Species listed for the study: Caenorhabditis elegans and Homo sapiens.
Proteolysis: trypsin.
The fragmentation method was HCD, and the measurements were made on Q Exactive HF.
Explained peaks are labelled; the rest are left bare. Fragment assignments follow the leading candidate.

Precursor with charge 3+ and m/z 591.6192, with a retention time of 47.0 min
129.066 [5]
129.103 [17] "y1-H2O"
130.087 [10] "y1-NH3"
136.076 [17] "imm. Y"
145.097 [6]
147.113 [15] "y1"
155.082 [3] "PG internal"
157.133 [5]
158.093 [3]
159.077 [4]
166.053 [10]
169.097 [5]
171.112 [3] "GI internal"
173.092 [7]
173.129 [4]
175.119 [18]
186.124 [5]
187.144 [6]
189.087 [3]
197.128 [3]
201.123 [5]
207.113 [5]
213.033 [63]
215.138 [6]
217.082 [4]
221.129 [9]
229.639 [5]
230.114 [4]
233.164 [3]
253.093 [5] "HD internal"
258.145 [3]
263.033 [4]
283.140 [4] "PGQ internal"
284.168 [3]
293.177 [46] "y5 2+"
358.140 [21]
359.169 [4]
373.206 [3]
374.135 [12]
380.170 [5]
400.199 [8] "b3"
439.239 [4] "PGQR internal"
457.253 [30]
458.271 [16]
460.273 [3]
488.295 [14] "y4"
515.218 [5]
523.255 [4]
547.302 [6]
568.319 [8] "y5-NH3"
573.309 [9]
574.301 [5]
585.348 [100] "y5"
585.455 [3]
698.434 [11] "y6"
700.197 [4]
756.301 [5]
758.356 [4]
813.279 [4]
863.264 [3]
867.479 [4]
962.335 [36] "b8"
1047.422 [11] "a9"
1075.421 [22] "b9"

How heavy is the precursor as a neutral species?
1771.836 Da. Working: subtract the proton mass 1.00728 from the m/z, then multiply by 3.

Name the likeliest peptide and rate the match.
VYHDC(+57.02)DDGIIPGQRK (99%)

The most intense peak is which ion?
The peak at m/z 585.348 is assigned to y5, which represents the last 5 residues (PGQRK), charge 1+.

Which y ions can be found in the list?
y1, y4, y5 and y6.

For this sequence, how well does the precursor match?
The calculated value is m/z 591.6177, and the resulting error is +2.6 ppm.